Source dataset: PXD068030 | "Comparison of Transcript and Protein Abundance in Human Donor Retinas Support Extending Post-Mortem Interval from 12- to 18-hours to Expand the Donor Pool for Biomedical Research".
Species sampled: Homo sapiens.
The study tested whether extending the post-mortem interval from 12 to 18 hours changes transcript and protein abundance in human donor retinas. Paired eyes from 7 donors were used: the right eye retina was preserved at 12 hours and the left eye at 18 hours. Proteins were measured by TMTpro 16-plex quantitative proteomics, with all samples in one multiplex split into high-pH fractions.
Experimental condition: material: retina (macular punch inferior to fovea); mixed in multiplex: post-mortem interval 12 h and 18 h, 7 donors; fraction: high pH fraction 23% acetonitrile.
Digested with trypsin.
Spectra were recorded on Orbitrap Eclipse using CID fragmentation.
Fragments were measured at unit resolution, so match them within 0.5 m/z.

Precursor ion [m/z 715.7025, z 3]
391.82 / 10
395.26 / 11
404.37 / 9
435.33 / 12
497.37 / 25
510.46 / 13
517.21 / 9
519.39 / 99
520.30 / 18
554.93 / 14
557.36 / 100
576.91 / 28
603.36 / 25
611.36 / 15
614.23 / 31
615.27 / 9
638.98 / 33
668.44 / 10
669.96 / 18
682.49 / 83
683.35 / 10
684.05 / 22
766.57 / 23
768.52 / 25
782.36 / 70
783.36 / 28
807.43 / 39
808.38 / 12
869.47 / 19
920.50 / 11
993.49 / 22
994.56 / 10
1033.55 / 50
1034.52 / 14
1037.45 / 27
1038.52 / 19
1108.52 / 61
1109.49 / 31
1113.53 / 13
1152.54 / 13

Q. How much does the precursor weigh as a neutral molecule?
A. 2144.086 Da, found by subtracting 1.00728 from the m/z and multiplying the difference by 3.

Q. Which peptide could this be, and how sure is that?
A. [TMTpro]-SGASSLWDPASPAPTSGPR, probability 99%

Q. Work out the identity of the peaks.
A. 517.21 is y5, 614.23 is y6, 782.36 is y8, 391.82 is y8++, 869.47 is y9, 435.33 is y9++, 1037.45 is y11, 519.39 is y11++, 1152.54 is y12, 576.91 is y12++, 669.96 is y13++, 807.43 is b6, 404.37 is b6++, 993.49 is b7, 497.37 is b7++, 1108.52 is b8, 554.93 is b8++, 603.36 is b9++, 638.98 is b10++, 682.49 is b11++, 766.57 is b13++, 615.27 is y6 isotope, 783.36 is y8 isotope, 808.38 is b6 isotope, 994.56 is b7 isotope, 1038.52 is y11 isotope, 1109.49 is b8 isotope

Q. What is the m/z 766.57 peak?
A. Peak m/z 766.57 -> b13++: the first 13 residues (SGASSLWDPASPA), charge 2+.